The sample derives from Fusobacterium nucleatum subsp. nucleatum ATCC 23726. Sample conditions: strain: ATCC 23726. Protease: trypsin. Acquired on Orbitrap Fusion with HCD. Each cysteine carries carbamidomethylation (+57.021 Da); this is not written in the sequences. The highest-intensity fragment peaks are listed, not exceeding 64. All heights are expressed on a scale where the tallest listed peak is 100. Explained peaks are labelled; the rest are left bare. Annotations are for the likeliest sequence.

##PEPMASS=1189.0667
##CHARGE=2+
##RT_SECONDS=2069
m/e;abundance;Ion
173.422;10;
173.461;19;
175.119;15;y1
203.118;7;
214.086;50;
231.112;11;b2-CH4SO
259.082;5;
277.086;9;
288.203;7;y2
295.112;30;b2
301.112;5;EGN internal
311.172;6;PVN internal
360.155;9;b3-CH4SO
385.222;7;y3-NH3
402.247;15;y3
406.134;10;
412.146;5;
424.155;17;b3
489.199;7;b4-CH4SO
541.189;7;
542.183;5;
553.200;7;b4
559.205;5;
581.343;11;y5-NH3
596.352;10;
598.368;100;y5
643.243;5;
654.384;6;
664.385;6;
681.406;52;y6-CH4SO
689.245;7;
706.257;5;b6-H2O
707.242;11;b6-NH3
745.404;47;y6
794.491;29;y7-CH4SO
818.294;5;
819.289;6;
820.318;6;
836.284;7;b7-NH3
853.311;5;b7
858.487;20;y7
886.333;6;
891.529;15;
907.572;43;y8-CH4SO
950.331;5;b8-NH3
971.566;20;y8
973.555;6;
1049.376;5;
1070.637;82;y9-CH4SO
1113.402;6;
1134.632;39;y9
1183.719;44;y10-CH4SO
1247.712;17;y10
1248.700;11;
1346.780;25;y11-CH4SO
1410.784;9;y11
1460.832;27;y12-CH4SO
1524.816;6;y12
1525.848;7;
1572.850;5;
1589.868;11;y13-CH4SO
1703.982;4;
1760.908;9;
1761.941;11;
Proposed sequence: FM(+15.99)EEGNENYIYLIM(+15.99)PVNIR
Est. probability: 0.99
Mods: oxidation on M2 and oxidation on M14
Molecular formula: C106H161N25O33S2
Precursor mass error: +2.5 ppm
Intensity explained: 74%
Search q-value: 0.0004
Protein: DNA polymerase III, beta subunit (dnaN, D5RAM5)
Location: 345-363
Taxon: Fusobacterium nucleatum
Neutral mass: 2376.119 Da
Order not fixed by the main ion series: F1-M2, G5-E7, P15-V16